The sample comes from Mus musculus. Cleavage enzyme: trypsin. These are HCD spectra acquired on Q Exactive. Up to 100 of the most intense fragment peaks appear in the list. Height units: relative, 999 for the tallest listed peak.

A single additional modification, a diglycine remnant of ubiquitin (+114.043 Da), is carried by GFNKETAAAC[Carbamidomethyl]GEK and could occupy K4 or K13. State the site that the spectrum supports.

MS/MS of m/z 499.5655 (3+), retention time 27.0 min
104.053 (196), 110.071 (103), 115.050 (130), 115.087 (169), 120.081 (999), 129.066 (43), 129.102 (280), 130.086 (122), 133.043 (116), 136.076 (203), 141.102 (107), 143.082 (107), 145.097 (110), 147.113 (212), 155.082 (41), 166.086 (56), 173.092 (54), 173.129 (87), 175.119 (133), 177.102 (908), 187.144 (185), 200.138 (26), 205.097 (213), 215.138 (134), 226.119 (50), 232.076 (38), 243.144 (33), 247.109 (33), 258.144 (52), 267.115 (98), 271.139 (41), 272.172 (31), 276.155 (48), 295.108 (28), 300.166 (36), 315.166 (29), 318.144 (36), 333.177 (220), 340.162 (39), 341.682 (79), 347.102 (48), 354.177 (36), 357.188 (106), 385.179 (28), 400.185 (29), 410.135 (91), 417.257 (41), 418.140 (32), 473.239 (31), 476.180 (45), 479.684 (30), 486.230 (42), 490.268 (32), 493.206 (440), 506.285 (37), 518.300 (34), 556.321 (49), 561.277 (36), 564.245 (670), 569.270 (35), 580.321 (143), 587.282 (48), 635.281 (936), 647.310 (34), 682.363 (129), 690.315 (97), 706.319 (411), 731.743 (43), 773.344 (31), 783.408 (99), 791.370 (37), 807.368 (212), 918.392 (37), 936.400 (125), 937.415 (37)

Site assignment: K4 (GFNK[GG]ETAAAC[Carbamidomethyl]GEK). What is seen for y(4)+ at 493.206, y(5)+ at 564.245 and y(6)+ at 635.281 fits K4 and does not fit K13.

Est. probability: 0.99
Peak assignments: imm F (120.081), y(6)+ (635.281), a(2)+ (177.102), y(5)+ (564.245), y(4)+ (493.206), y(7)+ (706.319), y(1)-H2O+ (129.102), y(3)+ (333.177), b(2)+ (205.097), y(8)+ (807.368), y(1)+ (147.113), internal AA-CO (115.087), y(9)+ (936.400), y(1)-NH3+ (130.086), imm C(cam) (133.043), internal TA-CO (145.097), internal AA (143.082), internal NK[GG] (357.188), b(5)+ (690.315), internal TA (173.092), y(2)-H2O+ (258.144), internal C[Carbamidomethyl]GE (347.102), internal NK[GG]ET (587.282), y(2)+ (276.155), y(4)-NH3+ (476.180), internal NK[GG]E (486.230), internal TA-H2O (155.082), internal AC[Carbamidomethyl] (232.076), b(6)+ (791.370), y(9)-H2O+ (918.392), b(4)+ (561.277), y(6)++ (318.144), y(4)++ (247.109), internal AC[Carbamidomethyl]GE (418.140), internal K[GG]ET (473.239), y(3)-H2O+ (315.166)